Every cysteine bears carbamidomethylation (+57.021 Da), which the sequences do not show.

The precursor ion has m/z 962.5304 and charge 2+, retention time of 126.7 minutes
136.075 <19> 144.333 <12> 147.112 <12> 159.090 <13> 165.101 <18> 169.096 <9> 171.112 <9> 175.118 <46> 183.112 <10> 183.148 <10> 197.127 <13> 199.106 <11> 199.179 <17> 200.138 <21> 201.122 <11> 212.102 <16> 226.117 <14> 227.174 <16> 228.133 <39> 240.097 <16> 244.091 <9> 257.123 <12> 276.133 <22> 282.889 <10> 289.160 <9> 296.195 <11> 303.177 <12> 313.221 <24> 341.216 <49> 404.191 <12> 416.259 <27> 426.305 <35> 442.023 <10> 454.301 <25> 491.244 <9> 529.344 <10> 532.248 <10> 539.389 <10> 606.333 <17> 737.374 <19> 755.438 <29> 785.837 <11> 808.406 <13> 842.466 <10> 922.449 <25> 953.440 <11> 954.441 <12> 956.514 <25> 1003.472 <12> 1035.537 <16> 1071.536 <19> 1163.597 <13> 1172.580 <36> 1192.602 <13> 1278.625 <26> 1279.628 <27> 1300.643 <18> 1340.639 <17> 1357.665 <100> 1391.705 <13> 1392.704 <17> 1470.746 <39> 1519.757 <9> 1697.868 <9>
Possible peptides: {"LIGGLLGQTDNSPEIIQR": 0.35, "LLGGLLGQTDNSPELIQR": 0.30, "LLGGLLGQTDNSPEIIQR": 0.30}
Mass alone cannot separate the I and L versions.
Fragment annotation, assuming the first: 171.11 int IG, 175.12 y1, 199.18 a2, 227.17 b2, 228.13 int IGG, 303.18 y2, 313.22 a4, 341.22 b4, 416.26 y3, 426.31 a5, 454.30 b5, 529.34 y4, 755.44 y6, 842.47 y7, 956.51 y8, 1071.54 y9, 1172.58 y10, 1300.64 y11, 1340.64 y12-NH3, 1357.67 y12, 1470.75 y13, 1697.87 y16

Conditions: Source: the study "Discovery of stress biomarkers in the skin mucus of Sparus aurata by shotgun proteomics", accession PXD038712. Sample organism: Sparus aurata. Sample conditions: material: skin mucus; treatment: hypoxia. Protease for the digest: trypsin. MS instrument: Q Exactive.